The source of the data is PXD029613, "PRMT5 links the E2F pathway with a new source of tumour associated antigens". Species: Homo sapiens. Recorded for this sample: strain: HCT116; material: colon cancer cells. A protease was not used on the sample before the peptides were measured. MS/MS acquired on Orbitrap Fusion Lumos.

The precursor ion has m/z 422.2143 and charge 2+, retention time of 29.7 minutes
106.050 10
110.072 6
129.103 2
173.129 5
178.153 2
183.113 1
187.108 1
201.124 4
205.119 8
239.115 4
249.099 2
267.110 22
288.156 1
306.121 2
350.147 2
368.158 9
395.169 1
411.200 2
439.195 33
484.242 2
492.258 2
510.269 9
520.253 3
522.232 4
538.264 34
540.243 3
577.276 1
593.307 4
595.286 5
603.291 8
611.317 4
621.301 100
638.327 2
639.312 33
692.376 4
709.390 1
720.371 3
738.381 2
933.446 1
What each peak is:
- 621.301: b6-H2O
- 538.264: b5
- 639.312: b6
- 439.195: b4
- 267.110: b2
- 106.050: y1
- 368.158: b3
- 510.269: a5
- 205.119: y2
- 110.072: imm(H)
- 173.129: internal-VT-CO
- 201.124: internal-VT
- 611.317: a6
- 239.115: a2
- 520.253: b5-H2O
- 720.371: b7-H2O
- 249.099: b2-H2O
- 738.381: b7
- 350.147: b3-H2O
- 411.200: a4
- 187.108: y2-H2O
- 288.156: y3-H2O
- 183.113: internal-VT-H2O
Leading candidate: HETAVTVS [99%]
Modifications: none
Molecular formula: C35H58N10O14
Share of listed intensity explained: 87%
Bond coverage: 6 of 7
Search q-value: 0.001
Source protein: A-kinase anchor protein 12 (AKAP12, Q02952)
Location: 1360-1367
Neutral mass: 842.414 Da
Order taken from the database: H1-E2